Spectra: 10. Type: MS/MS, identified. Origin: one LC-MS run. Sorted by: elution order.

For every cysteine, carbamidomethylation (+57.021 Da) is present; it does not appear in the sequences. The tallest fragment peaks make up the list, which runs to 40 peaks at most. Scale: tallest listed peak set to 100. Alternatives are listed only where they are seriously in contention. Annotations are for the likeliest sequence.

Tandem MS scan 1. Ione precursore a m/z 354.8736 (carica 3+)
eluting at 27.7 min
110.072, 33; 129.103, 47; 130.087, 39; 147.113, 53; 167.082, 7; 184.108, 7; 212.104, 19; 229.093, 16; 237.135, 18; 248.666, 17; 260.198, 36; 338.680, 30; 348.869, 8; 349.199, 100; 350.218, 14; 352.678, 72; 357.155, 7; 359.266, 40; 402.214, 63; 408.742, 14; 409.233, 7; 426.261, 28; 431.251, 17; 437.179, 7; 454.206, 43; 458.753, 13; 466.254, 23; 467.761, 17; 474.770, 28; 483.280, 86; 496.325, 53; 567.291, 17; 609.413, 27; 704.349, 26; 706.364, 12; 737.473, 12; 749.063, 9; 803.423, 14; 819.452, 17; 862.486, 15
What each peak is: 349.20: precursor-NH3 3+, 483.28: y_8 2+, 352.68: b_6 2+, 402.21: b_7 2+, 496.33: y_4, 147.11: y_1, 129.10: y_1-H2O, 454.21: b_4, 359.27: y_3, 130.09: y_1-NH3, 260.20: y_2, 110.07: imm(H), 426.26: y_7 2+, 474.77: y_8-NH3 2+, 609.41: y_5, 704.35: b_6, 212.10: b_2, 237.14: int HV, 248.67: y_4 2+, 567.29: b_5, 229.09: int NN, 803.42: b_7, 350.22: int LHV, 458.75: b_8 2+, 737.47: y_6, 348.87: precursor-H2O 3+, 437.18: b_4-NH3, 357.16: int NNQ, 184.11: a_2
Candidate: PNNQLHVIK (confidence 99%)
Formula: C47H79N15O13
Protein match: Trafficking protein particle complex subunit 8 (TRAPPC8, Q9Y2L5)
Residues: 58-66

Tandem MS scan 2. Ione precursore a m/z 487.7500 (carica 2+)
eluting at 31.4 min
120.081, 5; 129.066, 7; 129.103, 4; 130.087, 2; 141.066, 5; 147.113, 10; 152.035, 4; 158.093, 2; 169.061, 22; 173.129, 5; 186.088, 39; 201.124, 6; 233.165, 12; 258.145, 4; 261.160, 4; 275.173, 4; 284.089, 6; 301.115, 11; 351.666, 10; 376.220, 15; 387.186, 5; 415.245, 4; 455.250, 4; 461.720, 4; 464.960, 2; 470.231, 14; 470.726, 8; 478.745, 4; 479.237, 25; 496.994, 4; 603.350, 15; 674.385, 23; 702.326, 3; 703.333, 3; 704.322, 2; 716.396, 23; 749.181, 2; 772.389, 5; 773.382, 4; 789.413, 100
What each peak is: 789.41: y_7, 186.09: b_2, 479.24: precursor-NH3 2+, 674.39: y_6, 169.06: b_2-NH3, 603.35: y_5, 376.22: y_3, 301.12: b_3, 147.11: y_1, 284.09: b_3-NH3, 772.39: y_7-NH3, 129.10: y_1-H2O, 275.17: y_2, 258.15: y_2-NH3, 478.75: precursor-H2O 2+, 158.09: a_2, 130.09: y_1-NH3
Candidate: GQDANLTQK (confidence 99%)
Formula: C39H67N13O16
Protein match: Trafficking protein particle complex subunit 11 (TRAPPC11, Q7Z392)
Residues: 796-804

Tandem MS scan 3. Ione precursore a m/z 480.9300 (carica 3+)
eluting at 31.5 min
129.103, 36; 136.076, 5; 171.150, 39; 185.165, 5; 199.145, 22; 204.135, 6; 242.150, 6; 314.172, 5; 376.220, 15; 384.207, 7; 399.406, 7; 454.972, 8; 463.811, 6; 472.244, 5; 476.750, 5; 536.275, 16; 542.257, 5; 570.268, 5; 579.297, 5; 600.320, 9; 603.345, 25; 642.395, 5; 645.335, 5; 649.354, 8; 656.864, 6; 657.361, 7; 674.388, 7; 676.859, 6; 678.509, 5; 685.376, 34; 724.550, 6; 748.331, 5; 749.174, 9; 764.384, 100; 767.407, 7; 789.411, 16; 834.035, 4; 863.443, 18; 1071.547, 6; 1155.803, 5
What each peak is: 129.10: y_1-H2O, 685.38: y_13 2+, 603.35: y_5, 789.41: y_7, 536.28: y_10 2+, 376.22: y_3, 600.32: y_11 2+, 674.39: y_6, 657.36: y_6-NH3, 767.41: b_8, 384.21: b_8 2+, 676.86: y_13-NH3 2+, 242.15: b_3, 1071.55: y_10, 656.86: y_12 2+, 476.75: b_10 2+
Candidate: AGLKPGQDANLTQK (confidence 90%)
Formula: C61H105N19O21
Protein match: Trafficking protein particle complex subunit 11 (TRAPPC11, Q7Z392)
Residues: 791-804

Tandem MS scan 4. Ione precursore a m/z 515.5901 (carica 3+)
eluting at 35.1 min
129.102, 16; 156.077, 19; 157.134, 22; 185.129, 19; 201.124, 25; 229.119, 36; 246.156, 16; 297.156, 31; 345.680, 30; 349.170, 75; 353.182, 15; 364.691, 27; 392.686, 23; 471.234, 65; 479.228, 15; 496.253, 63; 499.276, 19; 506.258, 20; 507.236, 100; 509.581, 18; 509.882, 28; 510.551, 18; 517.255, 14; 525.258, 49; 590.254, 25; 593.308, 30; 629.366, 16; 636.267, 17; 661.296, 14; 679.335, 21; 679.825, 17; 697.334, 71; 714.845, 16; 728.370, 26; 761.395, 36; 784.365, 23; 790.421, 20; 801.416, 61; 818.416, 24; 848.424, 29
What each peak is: 349.17: y_6 2+, 697.33: y_6, 471.23: y_4, 496.25: b_6, 525.26: y_10 2+, 761.40: b_9, 297.16: int PQA, 593.31: b_7, 848.42: b_10, 784.37: y_7, 392.69: y_7 2+, 156.08: y_1, 509.58: precursor-H2O 3+, 479.23: b_6-NH3, 353.18: int PPAS
Candidate: GPQAAAPPASPEPFAH (confidence 90%)
Formula: C70H101N19O21
Protein match: Trafficking protein particle complex subunit 12 (TRAPPC12, Q8WVT3)
Residues: 267-282

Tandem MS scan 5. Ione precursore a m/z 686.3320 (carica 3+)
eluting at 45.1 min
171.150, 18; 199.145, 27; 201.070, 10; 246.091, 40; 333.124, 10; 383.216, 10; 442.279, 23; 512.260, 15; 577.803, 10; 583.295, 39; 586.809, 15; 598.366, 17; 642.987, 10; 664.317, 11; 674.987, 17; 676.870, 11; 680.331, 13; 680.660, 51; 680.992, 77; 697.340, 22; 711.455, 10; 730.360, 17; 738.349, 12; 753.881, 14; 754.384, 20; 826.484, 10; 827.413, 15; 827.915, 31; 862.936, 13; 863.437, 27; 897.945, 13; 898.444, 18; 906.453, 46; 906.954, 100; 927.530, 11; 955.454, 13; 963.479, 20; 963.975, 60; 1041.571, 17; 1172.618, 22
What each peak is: 680.99: precursor-NH3 3+ isotope, 680.66: precursor-NH3 3+, 906.45: y_16 2+, 246.09: b_2, 583.30: y_5, 863.44: y_15 2+ isotope, 697.34: y_12 2+, 754.38: y_13 2+ isotope, 963.48: y_17 2+, 898.44: y_16-NH3 2+ isotope, 730.36: y_6, 827.41: y_14 2+, 512.26: y_4, 753.88: y_13 2+, 862.94: y_15 2+, 897.95: y_16-NH3 2+, 680.33: precursor-H2O 3+, 664.32: b_6, 333.12: b_3, 383.22: y_3
Candidate: MNSAFLHLGQNNFAEAHR (confidence 99%)
Formula: C89H133N29O26S
Protein match: Trafficking protein particle complex subunit 12 (TRAPPC12, Q8WVT3)
Residues: 624-641
Another precursor seems to contribute: VVMNTDLGVGPIR/2 at m/z 685.88, with 199.15: b_2, 442.28: y_4, 598.37: y_6, 711.46: y_7, 826.48: y_8, 927.53: y_9, 1041.57: y_10, 1172.62: y_11

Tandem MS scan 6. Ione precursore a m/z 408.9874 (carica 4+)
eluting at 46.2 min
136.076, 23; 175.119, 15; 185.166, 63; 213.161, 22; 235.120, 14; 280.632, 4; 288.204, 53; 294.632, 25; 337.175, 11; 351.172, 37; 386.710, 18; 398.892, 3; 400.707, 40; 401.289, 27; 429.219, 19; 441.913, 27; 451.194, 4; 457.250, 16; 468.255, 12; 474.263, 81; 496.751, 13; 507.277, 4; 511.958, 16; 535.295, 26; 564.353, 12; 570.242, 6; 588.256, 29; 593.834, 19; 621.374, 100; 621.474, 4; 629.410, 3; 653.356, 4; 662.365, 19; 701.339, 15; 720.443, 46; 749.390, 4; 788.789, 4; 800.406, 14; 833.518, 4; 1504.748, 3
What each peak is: 621.37: y_5, 474.26: y_12 3+, 185.17: a_2, 288.20: y_2, 720.44: y_6, 400.71: b_7 2+, 588.26: int PHTDH, 401.29: y_3, 441.91: y_11 3+, 535.30: b_10 2+, 136.08: imm(Y), 213.16: b_2, 662.37: y_11 2+, 593.83: y_10 2+, 511.96: y_13 3+, 457.25: b_8 2+, 175.12: y_1, 701.34: int PHTDHL, 800.41: b_7, 235.12: int PH, 564.35: y_4, 653.36: y_11-H2O 2+, 451.19: int PHTD
Candidate: VLPHTDHLVGYIIR (confidence 99%)
Formula: C76H121N21O19
Protein match: Trafficking protein particle complex subunit 11 (TRAPPC11, Q7Z392)
Residues: 174-187

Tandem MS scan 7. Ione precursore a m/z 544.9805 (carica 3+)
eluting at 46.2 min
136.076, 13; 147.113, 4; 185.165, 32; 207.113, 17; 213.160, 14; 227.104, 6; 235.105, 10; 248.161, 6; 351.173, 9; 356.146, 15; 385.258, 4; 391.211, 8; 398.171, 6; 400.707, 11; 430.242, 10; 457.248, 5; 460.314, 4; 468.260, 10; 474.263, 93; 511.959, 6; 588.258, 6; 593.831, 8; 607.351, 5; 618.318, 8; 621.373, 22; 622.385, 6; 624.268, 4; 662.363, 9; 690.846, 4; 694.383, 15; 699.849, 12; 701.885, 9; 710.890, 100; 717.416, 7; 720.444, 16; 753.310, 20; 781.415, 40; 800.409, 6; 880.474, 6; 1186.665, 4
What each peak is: 710.89: y_12 2+, 474.26: y_12 3+, 185.17: a_2, 621.37: y_5, 720.44: y_6, 213.16: b_2, 136.08: imm(Y), 400.71: b_7 2+, 701.89: y_12-H2O 2+, 662.36: y_11 2+, 593.83: y_10 2+, 800.41: b_7, 511.96: y_13 3+, 457.25: b_8 2+, 1186.67: y_10
Candidate: VLPHTDHLVGYIIR (confidence 90%)
Formula: C76H121N21O19
Protein match: Trafficking protein particle complex subunit 11 (TRAPPC11, Q7Z392)
Residues: 174-187

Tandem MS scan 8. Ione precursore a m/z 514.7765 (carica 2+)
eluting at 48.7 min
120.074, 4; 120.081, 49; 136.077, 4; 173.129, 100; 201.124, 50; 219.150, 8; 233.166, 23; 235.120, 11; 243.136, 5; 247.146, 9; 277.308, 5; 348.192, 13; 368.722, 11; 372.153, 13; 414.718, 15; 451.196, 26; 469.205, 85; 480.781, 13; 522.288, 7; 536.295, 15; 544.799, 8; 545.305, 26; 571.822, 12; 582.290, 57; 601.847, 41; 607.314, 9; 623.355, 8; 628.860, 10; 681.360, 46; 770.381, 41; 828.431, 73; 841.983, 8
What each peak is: 173.13: a_2, 469.21: y_4, 828.43: y_7, 582.29: y_5, 201.12: b_2, 120.08: imm(F), 681.36: y_6, 451.20: y_4-H2O, 414.72: y_7 2+, 372.15: y_3, 348.19: b_3, 235.12: int PH, 247.15: int FV, 219.15: int FV-CO
Candidate: SLFVLPHTD (confidence 99%)
Formula: C48H73N11O14
Protein match: Trafficking protein particle complex subunit 11 (TRAPPC11, Q7Z392)
Residues: 171-179

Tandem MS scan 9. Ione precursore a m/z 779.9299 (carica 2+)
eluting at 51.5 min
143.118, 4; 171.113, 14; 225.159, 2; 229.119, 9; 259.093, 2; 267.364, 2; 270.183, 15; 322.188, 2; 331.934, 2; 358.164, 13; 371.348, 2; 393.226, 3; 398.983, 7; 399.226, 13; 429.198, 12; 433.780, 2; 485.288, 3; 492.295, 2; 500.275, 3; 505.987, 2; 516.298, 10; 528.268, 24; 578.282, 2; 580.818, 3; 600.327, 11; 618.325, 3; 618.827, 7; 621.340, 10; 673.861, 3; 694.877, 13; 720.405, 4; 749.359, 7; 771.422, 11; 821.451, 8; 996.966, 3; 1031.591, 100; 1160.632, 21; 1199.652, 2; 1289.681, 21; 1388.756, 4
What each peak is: 1031.59: y_9, 528.27: b_5, 1289.68: y_11, 1160.63: y_10, 270.18: b_3, 171.11: b_2, 399.23: b_4, 694.88: y_12 2+, 358.16: int VEE, 771.42: precursor-NH3 2+, 621.34: y_5, 516.30: y_9 2+, 229.12: int VE, 821.45: y_7, 143.12: a_2, 1388.76: y_12, 720.41: y_6, 393.23: y_3, 500.28: a_5, 580.82: y_10 2+, 492.30: y_4, 322.19: y_2, 259.09: int EE
Candidate: AVVEEPITVEVAFR (confidence 99%)
Formula: C71H115N17O22
Protein match: Trafficking protein particle complex subunit 8 (TRAPPC8, Q9Y2L5)
Residues: 749-762

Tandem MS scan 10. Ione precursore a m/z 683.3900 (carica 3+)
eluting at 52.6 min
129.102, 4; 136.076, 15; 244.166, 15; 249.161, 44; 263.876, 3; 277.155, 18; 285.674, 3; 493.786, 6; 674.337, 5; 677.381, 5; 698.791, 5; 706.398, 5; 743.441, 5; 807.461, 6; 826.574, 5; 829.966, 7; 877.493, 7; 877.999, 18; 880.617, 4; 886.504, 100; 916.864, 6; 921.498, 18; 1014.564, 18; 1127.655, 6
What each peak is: 886.50: y_15 2+, 249.16: a_2, 277.16: b_2, 921.50: y_8, 1014.56: b_8, 878.00: y_15-NH3 2+, 136.08: imm(Y), 244.17: y_2, 829.97: y_14 2+, 877.49: y_15-H2O 2+, 807.46: y_7, 1127.66: b_9, 677.38: precursor-H2O 3+, 129.10: y_1-H2O
Candidate: YIIEREPLINTYISVPK (confidence 90%)
Formula: C96H154N22O27
Protein match: Trafficking protein particle complex subunit 5 (TRAPPC5, Q8IUR0)
Residues: 116-132

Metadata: The sample was sourced from Homo sapiens. Dissociation method: HCD.